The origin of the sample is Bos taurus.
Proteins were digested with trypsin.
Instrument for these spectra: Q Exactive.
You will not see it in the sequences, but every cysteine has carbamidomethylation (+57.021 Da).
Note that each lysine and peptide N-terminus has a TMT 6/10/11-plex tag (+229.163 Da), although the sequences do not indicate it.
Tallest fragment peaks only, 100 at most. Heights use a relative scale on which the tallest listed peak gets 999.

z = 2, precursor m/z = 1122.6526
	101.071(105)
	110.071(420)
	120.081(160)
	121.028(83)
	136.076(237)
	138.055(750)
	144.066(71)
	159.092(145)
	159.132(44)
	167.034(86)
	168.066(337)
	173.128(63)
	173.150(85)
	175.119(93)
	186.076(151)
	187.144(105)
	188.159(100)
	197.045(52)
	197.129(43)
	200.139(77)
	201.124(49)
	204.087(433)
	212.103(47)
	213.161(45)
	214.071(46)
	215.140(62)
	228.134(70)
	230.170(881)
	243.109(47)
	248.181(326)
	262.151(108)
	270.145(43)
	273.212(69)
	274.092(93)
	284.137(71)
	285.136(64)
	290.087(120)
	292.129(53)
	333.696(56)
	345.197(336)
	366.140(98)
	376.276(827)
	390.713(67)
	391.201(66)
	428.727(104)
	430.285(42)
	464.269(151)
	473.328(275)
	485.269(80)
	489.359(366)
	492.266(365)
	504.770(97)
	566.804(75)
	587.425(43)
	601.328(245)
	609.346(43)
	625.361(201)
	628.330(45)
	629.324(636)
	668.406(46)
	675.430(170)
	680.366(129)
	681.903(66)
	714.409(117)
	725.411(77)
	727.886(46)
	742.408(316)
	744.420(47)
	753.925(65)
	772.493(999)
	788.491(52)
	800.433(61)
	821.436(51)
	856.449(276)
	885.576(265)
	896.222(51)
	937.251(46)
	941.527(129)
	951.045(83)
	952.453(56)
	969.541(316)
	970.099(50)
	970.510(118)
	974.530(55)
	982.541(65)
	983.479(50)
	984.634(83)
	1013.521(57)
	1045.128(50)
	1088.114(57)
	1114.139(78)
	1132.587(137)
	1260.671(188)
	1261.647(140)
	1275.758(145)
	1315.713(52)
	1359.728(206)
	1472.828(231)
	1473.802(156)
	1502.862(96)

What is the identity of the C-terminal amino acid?
Lysine (K)

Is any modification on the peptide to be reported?
No, nothing to report.

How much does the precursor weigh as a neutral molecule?
In daltons, 2243.291, from (m/z − 1.00728) × 2.

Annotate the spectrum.
- 101.071: immonium Q
- 110.071: immonium H
- 120.081: immonium F
- 136.076: immonium Y
- 159.092: immonium W
- 200.139: int IN-CO
- 213.161: int VL
- 228.134: int IN
- 230.170: whole tag
- 284.137: int PW
- 285.136: int FH
- 292.129: int YQ
- 345.197: b1
- 376.276: y1
- 464.269: a2
- 489.359: y2
- 492.266: b2
- 566.804: b7 2+
- 601.328: a3
- 629.324: b3
- 680.366: b9 2+
- 714.409: a4
- 742.408: b4
- 772.493: y4
- 856.449: b5
- 885.576: y5
- 969.541: b6
- 984.634: y6
- 1114.139: parent-NH3 2+
- 1132.587: b7
- 1260.671: b8
- 1275.758: y8
- 1359.728: b9

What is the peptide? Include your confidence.
1. DFHINLYQVLPWLK (0.99)

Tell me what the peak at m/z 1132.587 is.
The ion b7 gives the peak at m/z 1132.587; it corresponds to the first 7 residues (DFHINLY), charge 1+.

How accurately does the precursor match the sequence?
Calculated m/z 1122.6509 implies an error of +1.5 ppm.

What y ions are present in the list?
y1, y2, y4, y5, y6 and y8.